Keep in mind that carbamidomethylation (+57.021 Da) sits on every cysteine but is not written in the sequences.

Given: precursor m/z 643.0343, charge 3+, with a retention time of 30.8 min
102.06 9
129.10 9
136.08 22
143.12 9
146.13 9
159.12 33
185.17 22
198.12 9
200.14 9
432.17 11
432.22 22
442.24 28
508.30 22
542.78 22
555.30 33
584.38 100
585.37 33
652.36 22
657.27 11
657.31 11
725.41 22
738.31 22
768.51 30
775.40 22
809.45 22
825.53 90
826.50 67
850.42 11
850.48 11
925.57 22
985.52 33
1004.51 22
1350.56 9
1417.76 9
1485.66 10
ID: LQEALPTYSVGALPLINK
Est. probability: 0.90
PTMs: none
Chemical formula: C89H147N21O26
Monoisotopic mass: 1926.0826 Da
Bond coverage: 5 of 17
Neutral mass: 1926.081 Da
Fragment matches: 584.38: y5; 768.51: y7 +AL; 825.53: y8 +G; 442.24: b4; 652.36: b6 +LP; 985.52: b9-18; 102.06: E immonium; 136.08: Y immonium

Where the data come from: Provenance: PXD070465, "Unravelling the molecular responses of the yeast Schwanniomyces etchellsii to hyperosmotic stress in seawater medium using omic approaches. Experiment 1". Sample conditions: organism: Schwanniomyces etchellsii; strain: CECT 11406; material: yeast cells. The peptides result from digestion with trypsin. Spectra from TripleTOF 6600+.